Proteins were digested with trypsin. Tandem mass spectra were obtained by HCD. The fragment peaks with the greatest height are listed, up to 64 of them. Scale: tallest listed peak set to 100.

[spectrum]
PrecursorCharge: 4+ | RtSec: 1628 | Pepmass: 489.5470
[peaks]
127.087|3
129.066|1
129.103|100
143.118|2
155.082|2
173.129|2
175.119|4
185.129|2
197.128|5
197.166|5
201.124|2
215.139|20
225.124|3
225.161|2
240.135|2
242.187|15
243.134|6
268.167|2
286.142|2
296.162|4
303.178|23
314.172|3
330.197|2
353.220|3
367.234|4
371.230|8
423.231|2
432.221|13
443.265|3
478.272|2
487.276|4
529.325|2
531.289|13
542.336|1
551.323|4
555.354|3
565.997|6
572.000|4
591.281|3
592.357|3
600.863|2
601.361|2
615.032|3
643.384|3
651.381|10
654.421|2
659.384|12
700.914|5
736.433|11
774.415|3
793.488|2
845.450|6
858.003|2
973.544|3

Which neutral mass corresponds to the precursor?
Take the m/z, subtract 1.00728, multiply what remains by 4, and you get 1954.159 Da.

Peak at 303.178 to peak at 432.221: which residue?
The spacing of 129.043 matches glutamate (E), whose residue mass is 129.043.

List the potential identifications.
IKEIAVTVKKADKVEQR, 0.99

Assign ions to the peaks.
{"173.129": "int VT-CO", "175.119": "y(1)+", "185.129": "int IA", "201.124": "int VT", "215.139": "int EI-CO", "225.124": "int EI-H2O", "225.161": "b(2)-NH3+", "242.187": "b(2)+", "243.134": "int EI", "296.162": "int EIA-H2O", "303.178": "y(2)+", "314.172": "int EIA", "330.197": "y(5)++", "353.220": "b(3)-H2O+", "371.230": "b(3)+", "423.231": "y(7)++", "432.221": "y(3)+", "443.265": "int KKAD", "478.272": "y(8)-H2O++", "487.276": "y(8)++", "531.289": "y(4)+", "551.323": "y(9)++", "555.354": "b(5)+", "572.000": "y(15)+++", "600.863": "y(10)++", "601.361": "y(10)++ M+1", "651.381": "y(11)++", "654.421": "b(6)+", "659.384": "y(5)+", "700.914": "y(12)++", "736.433": "y(13)++", "774.415": "y(6)+", "845.450": "y(7)+", "973.544": "y(8)+"}

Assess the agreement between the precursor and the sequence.
The m/z should be 489.5467 in theory, so the error is +0.7 ppm.